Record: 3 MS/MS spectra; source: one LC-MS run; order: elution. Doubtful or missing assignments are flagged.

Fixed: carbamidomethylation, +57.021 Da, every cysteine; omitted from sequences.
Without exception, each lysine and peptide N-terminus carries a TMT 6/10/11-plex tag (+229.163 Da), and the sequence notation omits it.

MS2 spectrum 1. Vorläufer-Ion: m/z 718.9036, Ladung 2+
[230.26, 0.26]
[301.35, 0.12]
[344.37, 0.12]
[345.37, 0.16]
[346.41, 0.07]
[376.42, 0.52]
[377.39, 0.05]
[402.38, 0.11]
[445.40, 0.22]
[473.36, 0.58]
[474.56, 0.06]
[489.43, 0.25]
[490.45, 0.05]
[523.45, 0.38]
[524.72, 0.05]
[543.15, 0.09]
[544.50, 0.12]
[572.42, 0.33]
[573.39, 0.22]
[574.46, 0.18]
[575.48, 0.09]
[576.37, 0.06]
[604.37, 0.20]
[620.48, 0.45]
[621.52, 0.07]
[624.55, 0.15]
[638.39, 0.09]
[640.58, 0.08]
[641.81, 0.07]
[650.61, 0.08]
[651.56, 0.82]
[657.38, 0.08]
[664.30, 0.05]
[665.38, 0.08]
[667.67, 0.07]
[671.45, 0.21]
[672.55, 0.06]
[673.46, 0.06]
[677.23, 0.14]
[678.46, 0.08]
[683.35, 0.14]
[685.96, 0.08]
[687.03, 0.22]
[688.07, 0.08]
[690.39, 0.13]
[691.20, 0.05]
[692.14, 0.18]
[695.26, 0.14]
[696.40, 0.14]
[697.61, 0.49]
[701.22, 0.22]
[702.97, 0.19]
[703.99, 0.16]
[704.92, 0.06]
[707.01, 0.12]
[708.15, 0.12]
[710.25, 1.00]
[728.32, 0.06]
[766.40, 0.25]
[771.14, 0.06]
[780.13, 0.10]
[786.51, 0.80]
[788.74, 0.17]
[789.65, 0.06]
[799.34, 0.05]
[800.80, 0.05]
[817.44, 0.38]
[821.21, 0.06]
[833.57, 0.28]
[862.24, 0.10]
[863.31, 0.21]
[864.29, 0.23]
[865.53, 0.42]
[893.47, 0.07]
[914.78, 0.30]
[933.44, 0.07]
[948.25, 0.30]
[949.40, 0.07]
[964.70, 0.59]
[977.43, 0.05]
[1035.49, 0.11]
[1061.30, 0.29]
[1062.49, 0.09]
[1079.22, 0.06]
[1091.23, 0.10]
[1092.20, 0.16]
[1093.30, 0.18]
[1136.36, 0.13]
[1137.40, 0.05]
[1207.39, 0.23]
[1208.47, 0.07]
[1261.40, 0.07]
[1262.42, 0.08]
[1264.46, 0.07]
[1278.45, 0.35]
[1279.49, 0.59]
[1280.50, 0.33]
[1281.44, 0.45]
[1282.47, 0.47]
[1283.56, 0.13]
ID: NEMNVMLK
How sure: likely, 65%
Measured neutral mass: 1435.793 Da
Interpreted peaks:
b1	344.37
y1	376.42
y1 13C	377.39
a2	445.40
b2	473.36
y2	489.43
y2 13C	490.45
b3	604.37
y3	620.48
y3 13C	621.52
a4	690.39
prec-H2O++	710.25
b5	817.44
y5	833.57
y6	964.70

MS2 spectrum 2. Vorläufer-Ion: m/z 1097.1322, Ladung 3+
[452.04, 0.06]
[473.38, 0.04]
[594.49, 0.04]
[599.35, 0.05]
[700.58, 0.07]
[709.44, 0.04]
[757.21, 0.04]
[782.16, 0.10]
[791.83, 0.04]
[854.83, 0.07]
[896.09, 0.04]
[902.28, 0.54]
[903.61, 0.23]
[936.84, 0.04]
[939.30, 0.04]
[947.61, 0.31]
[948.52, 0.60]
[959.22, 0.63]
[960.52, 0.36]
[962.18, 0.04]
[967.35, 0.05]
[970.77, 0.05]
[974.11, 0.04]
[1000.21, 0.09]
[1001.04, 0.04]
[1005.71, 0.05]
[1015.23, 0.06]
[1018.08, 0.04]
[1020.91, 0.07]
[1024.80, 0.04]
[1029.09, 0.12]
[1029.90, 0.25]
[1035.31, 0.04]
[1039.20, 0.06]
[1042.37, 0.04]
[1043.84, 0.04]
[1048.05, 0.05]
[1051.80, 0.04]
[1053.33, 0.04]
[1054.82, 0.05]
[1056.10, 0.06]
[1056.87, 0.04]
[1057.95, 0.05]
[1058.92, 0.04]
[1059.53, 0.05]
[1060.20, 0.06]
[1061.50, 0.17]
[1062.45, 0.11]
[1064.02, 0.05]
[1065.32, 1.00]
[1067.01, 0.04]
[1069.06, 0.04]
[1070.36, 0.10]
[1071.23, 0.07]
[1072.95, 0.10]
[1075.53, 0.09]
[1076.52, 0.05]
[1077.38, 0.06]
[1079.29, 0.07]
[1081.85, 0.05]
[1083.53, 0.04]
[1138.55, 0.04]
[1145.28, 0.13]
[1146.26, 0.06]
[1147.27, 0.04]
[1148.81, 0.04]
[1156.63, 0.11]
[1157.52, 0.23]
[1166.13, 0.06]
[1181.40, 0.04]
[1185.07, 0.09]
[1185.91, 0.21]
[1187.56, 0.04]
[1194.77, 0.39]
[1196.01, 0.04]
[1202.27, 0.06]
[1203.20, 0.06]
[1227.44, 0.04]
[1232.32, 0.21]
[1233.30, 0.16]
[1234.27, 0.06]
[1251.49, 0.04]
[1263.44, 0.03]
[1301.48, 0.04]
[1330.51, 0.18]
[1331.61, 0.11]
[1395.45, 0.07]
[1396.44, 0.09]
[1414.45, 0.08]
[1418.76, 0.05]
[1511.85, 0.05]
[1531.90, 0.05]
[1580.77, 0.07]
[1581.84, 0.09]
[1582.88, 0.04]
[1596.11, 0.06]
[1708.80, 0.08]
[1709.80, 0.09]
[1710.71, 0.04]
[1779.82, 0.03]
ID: ACESCYTTQSYQWYSWGPPNMQCR
How sure: confident, 99%
Theoretical neutral mass: 3288.3725 Da | Protein: Metastasis-associated protein MTA1 (MTA1, Q13330) | Measured neutral mass: 3288.375 Da | Stretches of unproven order: A1-Y6, Y11-W13, P18-R24
Interpreted peaks:
y12-H2O++	782.16
y7	902.28
y14++	936.84
b13++	947.61
y8	959.22
b6	1000.21
b6 13C	1001.04
b14++	1029.90
b15++	1072.95
y9 or y18++	1145.28
b17-H2O++ or b17-NH3++	1185.91
b17++	1194.77
b8	1202.27
y10	1232.32
y10 13C	1233.30
b9	1330.51
b9 13C	1331.61
y11	1395.45

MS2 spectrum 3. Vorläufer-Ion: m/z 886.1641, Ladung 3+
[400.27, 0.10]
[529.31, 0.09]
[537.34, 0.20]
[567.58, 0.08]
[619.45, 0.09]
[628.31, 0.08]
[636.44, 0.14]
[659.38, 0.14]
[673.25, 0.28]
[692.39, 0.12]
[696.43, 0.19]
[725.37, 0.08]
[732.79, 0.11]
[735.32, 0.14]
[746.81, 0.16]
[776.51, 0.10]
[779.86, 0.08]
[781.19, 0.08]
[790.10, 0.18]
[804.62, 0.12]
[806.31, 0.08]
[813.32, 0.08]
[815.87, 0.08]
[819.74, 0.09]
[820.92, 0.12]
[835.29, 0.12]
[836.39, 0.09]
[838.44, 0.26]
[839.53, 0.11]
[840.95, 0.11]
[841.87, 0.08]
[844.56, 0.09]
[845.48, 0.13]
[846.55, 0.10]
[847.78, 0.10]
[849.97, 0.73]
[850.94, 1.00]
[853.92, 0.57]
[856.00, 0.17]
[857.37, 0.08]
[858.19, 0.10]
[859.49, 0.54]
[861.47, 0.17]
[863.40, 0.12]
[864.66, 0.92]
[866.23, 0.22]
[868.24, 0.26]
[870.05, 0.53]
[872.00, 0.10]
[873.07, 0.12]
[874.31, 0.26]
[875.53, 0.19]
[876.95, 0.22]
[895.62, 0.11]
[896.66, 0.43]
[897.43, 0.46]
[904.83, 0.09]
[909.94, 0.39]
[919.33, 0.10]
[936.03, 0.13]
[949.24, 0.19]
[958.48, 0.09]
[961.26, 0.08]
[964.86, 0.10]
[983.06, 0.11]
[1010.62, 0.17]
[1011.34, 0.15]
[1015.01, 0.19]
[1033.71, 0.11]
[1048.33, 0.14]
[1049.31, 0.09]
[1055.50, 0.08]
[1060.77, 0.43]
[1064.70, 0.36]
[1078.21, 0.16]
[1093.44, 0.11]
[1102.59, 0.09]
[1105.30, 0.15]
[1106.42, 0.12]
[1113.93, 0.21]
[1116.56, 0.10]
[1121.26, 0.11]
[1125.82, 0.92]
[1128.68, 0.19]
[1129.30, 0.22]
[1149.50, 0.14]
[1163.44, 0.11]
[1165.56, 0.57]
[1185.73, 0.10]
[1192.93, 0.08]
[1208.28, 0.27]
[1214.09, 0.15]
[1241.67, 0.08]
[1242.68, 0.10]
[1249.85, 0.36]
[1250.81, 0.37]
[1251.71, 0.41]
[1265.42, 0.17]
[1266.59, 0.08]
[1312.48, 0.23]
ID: GLHVVEIREECGPLPIVVASPR
How sure: confident, 99%
Theoretical neutral mass: 2655.4733 Da | Protein: Small ribosomal subunit protein uS5m (MRPS5, P82675) | Measured neutral mass: 2655.470 Da | Stretches of unproven order: V5-E6, I7-R8, E9-C11, G12-P13, V18-P21
Interpreted peaks:
b2	400.27
y5	529.31
b3	537.34
b8++	567.58
y6	628.31
b4	636.44
b11++	776.51
y8	838.44
y8 13C	839.53
b13++	853.92
b6	864.66
y16++	897.43
b14++	909.94
b15++	958.48
y18++	1011.34
b16++	1015.01
y19++	1060.77
b17++	1064.70
y20++	1129.30
y21++	1185.73
b21++	1241.67

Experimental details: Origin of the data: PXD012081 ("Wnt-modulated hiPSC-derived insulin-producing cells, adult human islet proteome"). Organism(s): Homo sapiens. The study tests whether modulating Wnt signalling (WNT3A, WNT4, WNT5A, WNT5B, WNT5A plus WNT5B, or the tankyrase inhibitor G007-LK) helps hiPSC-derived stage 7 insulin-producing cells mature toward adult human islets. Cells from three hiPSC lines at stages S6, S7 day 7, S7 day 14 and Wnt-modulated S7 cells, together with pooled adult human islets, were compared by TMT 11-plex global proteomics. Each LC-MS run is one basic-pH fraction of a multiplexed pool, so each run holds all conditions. Proteolytic enzyme: trypsin. Spectra were acquired by CID fragmentation; the instrument was Orbitrap Fusion. Fragment masses are of low resolution, good to about 0.5 m/z.